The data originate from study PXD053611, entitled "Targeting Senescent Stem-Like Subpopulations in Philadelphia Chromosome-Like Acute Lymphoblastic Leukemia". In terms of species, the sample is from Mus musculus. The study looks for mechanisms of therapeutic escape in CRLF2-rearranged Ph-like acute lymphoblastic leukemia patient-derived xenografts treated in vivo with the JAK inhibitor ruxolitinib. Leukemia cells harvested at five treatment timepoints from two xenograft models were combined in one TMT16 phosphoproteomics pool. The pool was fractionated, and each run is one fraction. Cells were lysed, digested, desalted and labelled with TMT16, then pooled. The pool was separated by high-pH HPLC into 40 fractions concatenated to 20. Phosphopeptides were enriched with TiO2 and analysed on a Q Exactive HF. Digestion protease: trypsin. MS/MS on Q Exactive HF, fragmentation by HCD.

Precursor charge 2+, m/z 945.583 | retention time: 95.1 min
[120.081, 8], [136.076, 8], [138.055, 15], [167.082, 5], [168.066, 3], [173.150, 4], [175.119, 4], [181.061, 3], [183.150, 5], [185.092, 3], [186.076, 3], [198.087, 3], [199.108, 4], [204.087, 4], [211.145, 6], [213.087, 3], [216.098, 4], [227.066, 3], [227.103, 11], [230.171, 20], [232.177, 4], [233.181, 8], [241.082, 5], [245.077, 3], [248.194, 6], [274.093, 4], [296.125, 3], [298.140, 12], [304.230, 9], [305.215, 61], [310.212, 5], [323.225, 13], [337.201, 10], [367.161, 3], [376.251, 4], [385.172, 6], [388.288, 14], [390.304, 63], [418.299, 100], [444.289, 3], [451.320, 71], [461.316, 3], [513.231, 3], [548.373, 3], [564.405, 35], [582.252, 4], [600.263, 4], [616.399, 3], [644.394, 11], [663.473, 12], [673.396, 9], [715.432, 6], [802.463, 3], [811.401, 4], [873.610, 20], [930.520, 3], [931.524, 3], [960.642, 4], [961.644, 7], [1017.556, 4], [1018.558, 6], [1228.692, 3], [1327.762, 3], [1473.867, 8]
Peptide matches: {"(+304.21)-LPEASQSPLVLK(+304.21)": "99%"}
PTMs: a TMTpro tag on the N-terminus and a TMTpro tag on K12 | Formula: C74[13C]14H150N16[15N]4O24 | Calculated mass: 1889.1483 Da | Explained intensity: 68% | Bond coverage: 9 of 11 | Species: Mus musculus | Observed mass: 1889.151 Da
Peaks accounted for:
167.082 int SP-H2O
183.150 int PL-CO
185.092 int SP
198.087 int SQ-H2O
199.108 int PE-CO
211.145 int PL
216.098 int SQ
227.103 int PE
298.140 int PEA
305.215 cleaved tag
310.212 int PLV
385.172 int PEAS
390.304 a1+
418.299 b1+
451.320 y1+
513.231 int PEASQ
564.405 y2+
600.263 int PEASQS
616.399 a3+
644.394 b3+
663.473 y3+
715.432 b4+
802.463 b5+
873.610 y5+
930.520 b6+
931.524 b6+ iso1
960.642 y6+
1017.556 b7+